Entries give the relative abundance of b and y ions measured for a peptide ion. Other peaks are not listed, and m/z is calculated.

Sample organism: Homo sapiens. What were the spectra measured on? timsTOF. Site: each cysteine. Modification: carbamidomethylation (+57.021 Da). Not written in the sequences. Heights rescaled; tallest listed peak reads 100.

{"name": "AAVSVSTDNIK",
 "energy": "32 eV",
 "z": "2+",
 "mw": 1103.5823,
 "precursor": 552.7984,
 "peakList": [[329.182, 73, "b4"], [374.240, 28, "y3"], [428.250, 100, "b5"], [489.267, 53, "y4"], [590.314, 56, "y5"], [677.346, 47, "y6"], [776.415, 44, "y7"], [845.400, 57, "b9"], [863.447, 97, "y8"], [962.515, 22, "y9"]]}

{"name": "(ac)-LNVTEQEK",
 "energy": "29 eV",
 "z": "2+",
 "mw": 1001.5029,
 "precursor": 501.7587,
 "peakList": [[270.145, 8, "b2"], [276.155, 13, "y2"], [369.213, 11, "b3"], [404.214, 48, "y3"], [470.261, 16, "b4"], [533.257, 31, "y4"], [599.304, 17, "b5"], [634.304, 100, "y5"], [733.373, 97, "y6"], [847.416, 23, "y7"]]}

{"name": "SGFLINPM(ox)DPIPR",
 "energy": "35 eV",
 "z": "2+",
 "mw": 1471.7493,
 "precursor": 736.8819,
 "peakList": [[292.129, 40, "b3"], [405.213, 60, "b4"], [482.309, 45, "y4"], [518.297, 41, "b5"], [597.336, 100, "y5"], [632.340, 41, "b6"], [841.424, 53, "y7"], [955.467, 36, "y8"], [991.455, 46, "b9"], [1068.551, 24, "y9"], [1181.635, 38, "y10"]]}

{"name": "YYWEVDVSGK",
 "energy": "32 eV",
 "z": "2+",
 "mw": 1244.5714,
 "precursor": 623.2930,
 "peakList": [[291.166, 74, "y3"], [327.134, 44, "b2"], [390.235, 42, "y4"], [505.262, 44, "y5"], [513.213, 46, "b3"], [604.330, 100, "y6"], [642.256, 59, "b4"], [733.373, 44, "y7"], [741.324, 20, "b5"], [919.452, 88, "y8"], [1082.515, 22, "y9"]]}

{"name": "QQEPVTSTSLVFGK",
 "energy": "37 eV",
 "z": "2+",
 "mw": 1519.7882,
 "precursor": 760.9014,
 "peakList": [[204.134, 58, "y2"], [257.124, 78, "b2"], [351.203, 38, "y3"], [386.167, 60, "b3"], [450.271, 100, "y4"], [563.355, 52, "y5"], [582.288, 39, "b5"], [650.387, 77, "y6"], [683.336, 16, "b6"], [751.435, 30, "y7"], [770.368, 39, "b7"], [838.467, 58, "y8"], [871.416, 45, "b8"], [939.515, 88, "y9"], [1038.583, 33, "y10"], [1071.532, 21, "b10"], [1135.636, 88, "y11"], [1264.678, 35, "y12"], [1317.668, 23, "b12"], [1392.737, 24, "y13"]]}

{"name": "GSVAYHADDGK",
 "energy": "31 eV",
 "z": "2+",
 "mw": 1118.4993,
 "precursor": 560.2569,
 "peakList": [[315.166, 76, "b4"], [319.161, 92, "y3"], [478.230, 73, "b5"], [505.225, 42, "y5"], [615.289, 58, "b6"], [642.284, 41, "y6"], [801.353, 33, "b8"], [805.348, 100, "y7"], [876.385, 56, "y8"], [916.380, 83, "b9"], [973.401, 61, "b10"], [975.453, 56, "y9"]]}

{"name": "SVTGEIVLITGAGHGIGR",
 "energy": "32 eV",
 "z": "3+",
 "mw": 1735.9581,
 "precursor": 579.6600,
 "peakList": [[345.224, 26, "y3"], [402.246, 19, "y4"], [413.220, 54, "y9 2+"], [469.762, 41, "y10 2+"], [526.304, 37, "y11 2+"], [539.305, 6, "y5"], [575.838, 52, "y12 2+"], [587.304, 14, "b6"], [596.326, 16, "y6"], [632.380, 26, "y13 2+"], [667.363, 23, "y7"], [724.385, 100, "y8"], [725.412, 19, "y15 2+"], [775.936, 19, "y16 2+"], [825.433, 26, "y9"], [938.517, 53, "y10"], [1051.601, 11, "y11"], [1150.669, 27, "y12"]]}

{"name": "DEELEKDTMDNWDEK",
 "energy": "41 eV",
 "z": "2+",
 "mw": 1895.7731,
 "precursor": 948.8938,
 "peakList": [[276.155, 100, "y2"], [374.119, 29, "b3"], [577.262, 32, "y4"], [616.246, 83, "b5"], [806.332, 55, "y6"], [1153.447, 50, "y9"], [1281.542, 61, "y10"]]}

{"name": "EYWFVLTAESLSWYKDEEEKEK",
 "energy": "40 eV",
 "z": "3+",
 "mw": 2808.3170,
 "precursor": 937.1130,
 "peakList": [[293.113, 26, "b2"], [479.193, 31, "b3"], [517.754, 30, "y8 2+"], [533.293, 41, "y4"], [599.285, 64, "y9 2+"], [626.261, 27, "b4"], [662.336, 25, "y5"], [692.325, 54, "y10 2+"], [725.329, 100, "b5"], [792.383, 51, "y12 2+"], [835.899, 45, "y13 2+"], [838.413, 26, "b6"], [900.420, 28, "y14 2+"], [935.939, 29, "y15 2+"], [939.461, 42, "b7"], [952.467, 20, "b15 2+"], [986.463, 98, "y16 2+"], [1043.005, 97, "y17 2+"], [1092.539, 50, "y18 2+"], [1166.073, 81, "y19 2+"], [1197.563, 35, "y9"], [1259.113, 30, "y20 2+"]]}

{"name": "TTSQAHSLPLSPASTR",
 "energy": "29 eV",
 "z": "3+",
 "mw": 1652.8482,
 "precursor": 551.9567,
 "peakList": [[434.236, 62, "y4"], [531.289, 43, "y5"], [618.321, 41, "y6"], [626.289, 38, "b6"], [726.384, 61, "y14 2+"], [731.405, 34, "y7"], [740.376, 100, "b15 2+"], [776.908, 60, "y15 2+"], [826.405, 74, "b8"], [828.457, 32, "y8"], [923.458, 18, "b9"], [941.541, 52, "y9"], [1028.573, 84, "y10"], [1036.542, 20, "b10"]]}

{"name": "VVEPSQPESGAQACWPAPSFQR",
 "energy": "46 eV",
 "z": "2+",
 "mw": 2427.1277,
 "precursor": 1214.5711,
 "peakList": [[634.331, 100, "y5"], [640.330, 68, "b6"], [802.421, 59, "y7"], [953.457, 63, "b9"], [988.500, 41, "y8"], [1418.663, 48, "y12"]]}

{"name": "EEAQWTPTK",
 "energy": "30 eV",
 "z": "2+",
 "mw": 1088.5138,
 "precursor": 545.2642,
 "peakList": [[330.130, 27, "b3"], [345.213, 100, "y3"], [446.261, 64, "y4"], [458.188, 17, "b4"], [632.340, 36, "y5"], [745.315, 31, "b6"], [760.399, 36, "y6"], [831.436, 24, "y7"]]}

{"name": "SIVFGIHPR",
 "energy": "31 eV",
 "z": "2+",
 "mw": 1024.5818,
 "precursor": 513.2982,
 "peakList": [[272.172, 22, "y2"], [300.192, 13, "b3"], [409.231, 18, "y3"], [447.260, 11, "b4"], [504.282, 15, "b5"], [522.315, 14, "y4"], [579.336, 100, "y5"], [726.405, 94, "y6"], [754.425, 26, "b7"], [825.473, 75, "y7"], [938.557, 17, "y8"]]}

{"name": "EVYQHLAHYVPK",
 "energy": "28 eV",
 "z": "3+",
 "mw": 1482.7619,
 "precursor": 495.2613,
 "peakList": [[229.118, 34, "b2"], [244.166, 27, "y2"], [322.182, 29, "y5 2+"], [343.234, 19, "y3"], [392.182, 39, "b3"], [421.214, 26, "b7 2+"], [482.772, 100, "y8 2+"], [489.743, 68, "b8 2+"], [506.297, 25, "y4"], [571.275, 50, "b9 2+"], [628.333, 46, "y10 2+"], [643.356, 45, "y5"], [669.336, 42, "b11 2+"], [714.393, 13, "y6"], [770.383, 29, "b6"], [827.477, 29, "y7"], [964.536, 52, "y8"], [978.479, 18, "b8"]]}